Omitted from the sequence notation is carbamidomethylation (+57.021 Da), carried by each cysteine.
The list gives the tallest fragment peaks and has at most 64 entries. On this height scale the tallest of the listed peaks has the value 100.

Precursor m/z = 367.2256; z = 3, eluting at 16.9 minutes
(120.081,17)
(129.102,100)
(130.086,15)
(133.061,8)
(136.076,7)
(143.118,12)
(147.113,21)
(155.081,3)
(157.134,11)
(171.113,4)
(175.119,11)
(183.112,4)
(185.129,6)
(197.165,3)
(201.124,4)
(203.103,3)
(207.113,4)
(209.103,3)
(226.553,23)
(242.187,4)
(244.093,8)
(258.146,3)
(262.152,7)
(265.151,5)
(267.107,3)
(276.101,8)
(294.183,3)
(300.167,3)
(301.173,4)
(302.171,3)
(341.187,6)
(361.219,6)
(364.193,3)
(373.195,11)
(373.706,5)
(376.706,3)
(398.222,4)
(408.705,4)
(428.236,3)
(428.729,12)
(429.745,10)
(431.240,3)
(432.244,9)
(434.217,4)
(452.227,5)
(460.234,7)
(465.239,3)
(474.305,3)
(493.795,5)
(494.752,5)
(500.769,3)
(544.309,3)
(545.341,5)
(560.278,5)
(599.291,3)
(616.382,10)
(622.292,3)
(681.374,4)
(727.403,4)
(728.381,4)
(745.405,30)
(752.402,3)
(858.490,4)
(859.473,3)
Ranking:
- LKIGKEHFK - almost certain
Modifications: none | Molecular formula: C52H86N14O12 | Calculated monoisotopic mass: 1098.6550 Da | Error: +0.0 ppm | Cleavages seen: 7 of 8 | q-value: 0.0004 | Source protein: Aspartate--tRNA ligase (aspS, H9UEJ4) | Organism: Fervidobacterium pennivorans | Neutral mass: 1098.655 Da | Order not fixed by the main ion series: G4-K5
Marked peaks:
- 120.081: Imm-F
- 129.102: y1-H2O
- 130.086: y1-NH3
- 147.113: y1
- 242.187: b2
- 294.183: y2
- 361.219: p-H2O+++
- 364.193: y6-H2O++
- 429.745: y7++
- 431.240: y3
- 452.227: internal-GKEH
- 493.795: y8++
- 560.278: y4
- 727.403: y6-H2O
- 728.381: y6-NH3
- 745.405: y6
- 858.490: y7

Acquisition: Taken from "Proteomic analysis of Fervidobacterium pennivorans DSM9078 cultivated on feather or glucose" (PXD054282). Taxon: Fervidobacterium pennivorans DSM 9078. Conditions of this sample: strain: DSM 9078; genome: CP003260. The enzyme used for digestion was trypsin. The instrument was Orbitrap Exploris 480.